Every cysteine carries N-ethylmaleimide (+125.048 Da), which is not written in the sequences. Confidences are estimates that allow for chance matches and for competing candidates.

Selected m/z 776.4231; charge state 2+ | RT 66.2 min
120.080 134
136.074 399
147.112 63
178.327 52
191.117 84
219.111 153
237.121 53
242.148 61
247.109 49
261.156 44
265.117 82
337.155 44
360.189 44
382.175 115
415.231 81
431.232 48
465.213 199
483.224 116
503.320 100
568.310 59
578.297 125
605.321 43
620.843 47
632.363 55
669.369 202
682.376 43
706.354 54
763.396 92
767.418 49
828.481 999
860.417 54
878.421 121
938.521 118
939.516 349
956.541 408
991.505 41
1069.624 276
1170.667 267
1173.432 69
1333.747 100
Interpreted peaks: {"y1 +K": 147.112, "y5": 503.320, "y6 +E": 632.363, "y8 +PV": 828.481, "y9 +Q": 956.541, "y10 +I": 1069.624, "y11 +T": 1170.667, "y12 +Y": 1333.747, "b2 +FA": 219.111, "b3 +Y": 382.175, "b4 +T": 483.224, "y9-H2O": 938.521, "y9-NH3": 939.516, "b4-H2O": 465.213, "b5-H2O": 578.297, "b6-H2O": 706.354, "a2": 191.117, "prec-H2O^2": 767.418, "internal-YT-CO": 237.121, "internal-IQ": 242.148, "internal-YT-H2O": 247.109, "internal-YT": 265.117, "imm(F)": 120.080, "imm(Y)": 136.074}
Potential peptides:
#1 FAYTIQPVEGSIVK	99%
Formula: C73H114N16O21
Calculated monoisotopic mass: 1550.8344 Da
Precursor error: -1.8 ppm
Intensity explained: 80%
Residues the ladder does not order: F1-A2, P7-V8, G10-V13

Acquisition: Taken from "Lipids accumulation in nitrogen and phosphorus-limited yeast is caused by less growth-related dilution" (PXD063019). Species in the dataset: Yarrowia lipolytica and Rhodotorula toruloides. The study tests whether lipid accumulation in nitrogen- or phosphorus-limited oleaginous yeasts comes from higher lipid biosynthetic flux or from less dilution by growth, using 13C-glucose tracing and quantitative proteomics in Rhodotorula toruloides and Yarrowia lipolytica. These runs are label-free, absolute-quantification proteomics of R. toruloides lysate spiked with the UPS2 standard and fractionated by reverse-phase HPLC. Recorded for this sample: strain: IFO0880; material: cells; method: label-free data-dependent acquisition, Orbitrap Fusion Lumos. Digestion of the proteins employed trypsin. The spectra were recorded with HCD fragmentation.